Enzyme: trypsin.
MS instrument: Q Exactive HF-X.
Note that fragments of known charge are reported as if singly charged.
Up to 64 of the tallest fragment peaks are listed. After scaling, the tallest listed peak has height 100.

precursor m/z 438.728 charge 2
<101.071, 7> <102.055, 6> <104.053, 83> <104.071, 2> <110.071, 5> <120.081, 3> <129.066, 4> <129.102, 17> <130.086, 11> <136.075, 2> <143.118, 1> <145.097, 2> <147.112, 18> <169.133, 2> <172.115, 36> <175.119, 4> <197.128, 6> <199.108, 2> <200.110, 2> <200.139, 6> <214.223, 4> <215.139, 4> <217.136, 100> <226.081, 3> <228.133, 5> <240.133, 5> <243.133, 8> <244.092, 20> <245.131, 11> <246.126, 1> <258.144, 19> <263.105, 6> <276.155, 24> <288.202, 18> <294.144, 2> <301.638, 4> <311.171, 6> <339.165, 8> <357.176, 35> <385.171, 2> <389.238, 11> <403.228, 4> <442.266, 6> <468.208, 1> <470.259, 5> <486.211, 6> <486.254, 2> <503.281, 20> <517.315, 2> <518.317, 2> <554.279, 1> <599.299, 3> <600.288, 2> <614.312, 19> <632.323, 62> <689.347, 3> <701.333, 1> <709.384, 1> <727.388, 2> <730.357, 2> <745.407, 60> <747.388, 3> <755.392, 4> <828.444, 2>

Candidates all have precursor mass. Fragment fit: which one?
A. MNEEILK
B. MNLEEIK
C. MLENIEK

C, namely MLENIEK.

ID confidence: 0.99
Fragment ions:
102.06 imm(E)
104.05 imm(M)
129.10 y1-H2O
130.09 y1-NH3
147.11 y1
200.14 internal NI-CO
215.14 internal LE-CO
217.14 a2
226.08 internal EN-H2O
228.13 internal NI
243.13 internal LE
244.09 internal EN
245.13 b2
258.14 y2-H2O
276.16 y2
339.17 internal LEN-H2O
357.18 internal LEN
389.24 y3
470.26 internal LENI
486.25 y4-NH3
503.28 y4
614.31 y5-H2O
632.32 y5
745.41 y6